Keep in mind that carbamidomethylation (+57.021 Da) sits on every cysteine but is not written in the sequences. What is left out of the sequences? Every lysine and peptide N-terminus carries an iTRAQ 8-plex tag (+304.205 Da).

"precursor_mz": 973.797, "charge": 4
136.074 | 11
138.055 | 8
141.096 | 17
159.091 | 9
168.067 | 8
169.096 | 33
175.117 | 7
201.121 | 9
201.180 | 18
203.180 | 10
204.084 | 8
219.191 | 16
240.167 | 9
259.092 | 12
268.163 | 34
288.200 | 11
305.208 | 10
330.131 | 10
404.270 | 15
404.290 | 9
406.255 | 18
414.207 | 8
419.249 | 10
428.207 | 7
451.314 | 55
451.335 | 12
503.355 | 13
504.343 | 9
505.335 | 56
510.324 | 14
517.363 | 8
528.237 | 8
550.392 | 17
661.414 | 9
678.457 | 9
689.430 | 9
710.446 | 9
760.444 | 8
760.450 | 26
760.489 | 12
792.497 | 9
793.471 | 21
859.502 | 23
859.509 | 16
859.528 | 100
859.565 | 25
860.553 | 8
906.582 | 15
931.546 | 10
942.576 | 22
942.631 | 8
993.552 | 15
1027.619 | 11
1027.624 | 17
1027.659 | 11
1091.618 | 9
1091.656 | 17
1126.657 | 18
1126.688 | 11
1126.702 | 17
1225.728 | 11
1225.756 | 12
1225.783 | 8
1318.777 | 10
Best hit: TVPSAVPAVVFLSGGQSEEEATLNLN[+0.9840]AINQVK, probability 0.40 or TVPSAVPAVVFLSGGQSEEEATLNLNAIN[+0.9840]QVK, probability 0.35 or other, probability 0.25
Observed mass: 3891.159 Da
What each peak is, assuming the first:
136.074 | 11 = none
138.055 | 8 = none
141.096 | 17 = none
159.091 | 9 = none
168.067 | 8 = none
169.096 | 33 = none
175.117 | 7 = none
201.121 | 9 = none
201.180 | 18 = none
203.180 | 10 = none
204.084 | 8 = none
219.191 | 16 = none
240.167 | 9 = none
259.092 | 12 = none
268.163 | 34 = none
288.200 | 11 = none
305.208 | 10 = none
330.131 | 10 = int EEA
404.270 | 15 = none
404.290 | 9 = none
406.255 | 18 = none
414.207 | 8 = none
419.249 | 10 = none
428.207 | 7 = none
451.314 | 55 = none
451.335 | 12 = none
503.355 | 13 = none
504.343 | 9 = none
505.335 | 56 = b2
510.324 | 14 = none
517.363 | 8 = none
528.237 | 8 = none
550.392 | 17 = y2
661.414 | 9 = none
678.457 | 9 = y3
689.430 | 9 = none
710.446 | 9 = none
760.444 | 8 = none
760.450 | 26 = b5
760.489 | 12 = none
792.497 | 9 = y4
793.471 | 21 = y12-H2O^2
859.502 | 23 = none
859.509 | 16 = none
859.528 | 100 = b6
859.565 | 25 = none
860.553 | 8 = none
906.582 | 15 = none
931.546 | 10 = none
942.576 | 22 = none
942.631 | 8 = none
993.552 | 15 = none
1027.619 | 11 = b8
1027.624 | 17 = none
1027.659 | 11 = none
1091.618 | 9 = none
1091.656 | 17 = y7
1126.657 | 18 = none
1126.688 | 11 = b9
1126.702 | 17 = none
1225.728 | 11 = none
1225.756 | 12 = b10
1225.783 | 8 = none
1318.777 | 10 = y9

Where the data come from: Sample origin: Arachis hypogaea. Sample details: run type: fraction series; material: shell; extract: high-pH reversed-phase peptide fraction; itraq channels: mixed treatment conditions. Digested with trypsin. The instrument in this experiment was TripleTOF 5600.